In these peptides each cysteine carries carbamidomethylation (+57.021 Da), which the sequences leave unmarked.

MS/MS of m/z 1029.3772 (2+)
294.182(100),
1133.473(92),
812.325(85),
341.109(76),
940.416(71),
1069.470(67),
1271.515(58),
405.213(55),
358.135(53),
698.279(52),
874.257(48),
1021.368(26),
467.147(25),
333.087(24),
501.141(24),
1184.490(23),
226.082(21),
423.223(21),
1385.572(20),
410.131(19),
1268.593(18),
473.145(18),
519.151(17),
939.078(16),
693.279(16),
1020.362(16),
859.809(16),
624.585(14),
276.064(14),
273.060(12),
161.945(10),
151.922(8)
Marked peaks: 294.182 (y2 +FK), 423.223 (y3 +E), 698.279 (y5 +CD), 812.325 (y6 +N), 940.416 (y7 +K), 1069.470 (y8 +E), 1184.490 (y9 +D), 1271.515 (y10 +S), 1385.572 (y11 +N), 693.279 (y11^2+), 226.082 (b2 +(pyro)-QN), 341.109 (b3 +D), 501.141 (b4 +C), 874.257 (b8), 405.213 (y3-H2O), 473.145 (a4), 1020.362 (p-H2O^2+), 276.064 (DC internal), 333.087 (DCG internal), 519.151 (NCDE internal)
Proposed peptide: (pyro)-QNDCGDNSDEKNCDEFK (confidence 99%)
Mods: cyclisation to pyroglutamate on the N-terminus; Calculated mass: 2056.7375 Da; Share of listed intensity explained: 73%; Backbone bonds with an ion: 12 of 16; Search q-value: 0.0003; Species: Salmo salar; Order taken from the database: Q1-N2, G5-D6, C13-D14, F16-K17

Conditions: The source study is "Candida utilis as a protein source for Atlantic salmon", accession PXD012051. Sample: Salmo salar. The proteins underwent trypsin digestion. Data were collected on Q Exactive.